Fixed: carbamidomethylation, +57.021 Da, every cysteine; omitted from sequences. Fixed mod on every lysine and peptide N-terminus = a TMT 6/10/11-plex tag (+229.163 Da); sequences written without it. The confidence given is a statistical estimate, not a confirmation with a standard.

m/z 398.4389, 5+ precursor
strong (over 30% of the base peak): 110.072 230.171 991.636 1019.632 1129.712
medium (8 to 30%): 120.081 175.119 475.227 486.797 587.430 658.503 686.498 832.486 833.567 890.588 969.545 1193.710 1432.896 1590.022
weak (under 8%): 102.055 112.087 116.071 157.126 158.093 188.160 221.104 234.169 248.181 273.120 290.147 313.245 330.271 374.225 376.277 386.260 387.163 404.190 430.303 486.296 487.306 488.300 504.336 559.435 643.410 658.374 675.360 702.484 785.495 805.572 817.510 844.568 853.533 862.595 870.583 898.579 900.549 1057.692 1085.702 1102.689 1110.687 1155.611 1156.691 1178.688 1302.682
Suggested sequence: KVFGEHKANDR [0.99]
Modified residues: only the fixed ones
Error: +0.5 ppm
Protein match: Methylmalonyl-CoA mutase, mitochondrial (MMUT, P22033)
Position in protein: 571-581
Taxon: Homo sapiens
Observed mass: 1987.158 Da
Stretches of unproven order: none
Annotation: {"cleaved tag": 230.171, "Imm-H": 110.072, "b5": 1019.632, "a5": 991.636, "y5": 832.486, "y1": 175.119, "b4": 890.588, "y4": 475.227, "b3": 833.567, "b2": 686.498, "y6": 969.545, "Imm-F": 120.081, "a2": 658.503, "b1": 587.430, "a3": 805.572, "y8": 1155.611, "b6": 1156.691, "Imm-E": 102.055, "a1": 559.435, "a4": 862.595, "y3": 404.190, "y1-NH3": 158.093, "Imm-R-NH3": 112.087, "y9": 1302.682, "y2": 290.147, "y3-NH3": 387.163, "internal-KAND": 658.374, "y2-NH3": 273.120}

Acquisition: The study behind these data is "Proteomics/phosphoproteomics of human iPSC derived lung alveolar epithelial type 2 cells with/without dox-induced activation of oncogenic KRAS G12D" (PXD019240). Organism of origin: Homo sapiens. Conditions of this sample: strain: iPSC line with NKX2-1 GFP and SFTPC tdTomato reporters; material: iPSC-derived alveolar epithelial type 2 cells; genotype: doxycycline-inducible KRAS G12D in AAVS1; extract: whole proteome; tmt mix: doxycycline vs vehicle. Proteins were digested with trypsin. The data come from Q Exactive HF-X. The software merged each recognised isotope cluster into one peak at charge 1.